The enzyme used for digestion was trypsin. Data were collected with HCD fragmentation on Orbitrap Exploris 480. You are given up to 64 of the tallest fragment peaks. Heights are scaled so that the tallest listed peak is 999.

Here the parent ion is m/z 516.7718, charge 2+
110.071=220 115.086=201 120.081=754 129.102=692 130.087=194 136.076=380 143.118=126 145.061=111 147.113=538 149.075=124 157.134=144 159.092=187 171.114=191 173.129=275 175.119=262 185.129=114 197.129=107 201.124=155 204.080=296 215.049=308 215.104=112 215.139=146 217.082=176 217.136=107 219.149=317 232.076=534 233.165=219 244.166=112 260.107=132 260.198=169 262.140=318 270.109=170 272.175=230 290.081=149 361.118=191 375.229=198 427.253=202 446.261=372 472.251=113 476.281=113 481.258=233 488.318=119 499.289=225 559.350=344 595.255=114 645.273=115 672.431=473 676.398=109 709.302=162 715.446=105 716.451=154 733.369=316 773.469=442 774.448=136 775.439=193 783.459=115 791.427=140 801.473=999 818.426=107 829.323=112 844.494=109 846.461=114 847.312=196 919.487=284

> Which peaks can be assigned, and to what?
129.102 (y1-18), 130.087 (y1-17), 147.113 (y1), 204.080 (a2), 232.076 (b2), 262.140 (y2), 361.118 (b3), 375.229 (y3), 427.253 (internal ELLA), 446.261 (y4), 472.251 (y8-18^2), 481.258 (y8^2), 559.350 (y5), 672.431 (y6), 783.459 (y7-18), 801.473 (y7)

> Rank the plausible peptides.
  AC[Carbamidomethyl]ELLAIDK, probability 99%

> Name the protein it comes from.
DNA fragmentation factor subunit alpha (Dffa, O54786), residues 46 to 54.

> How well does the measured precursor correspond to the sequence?
A theoretical m/z of 516.7733 puts the error at -3.0 ppm.

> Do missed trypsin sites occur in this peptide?
None.

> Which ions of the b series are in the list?
b2 and b3.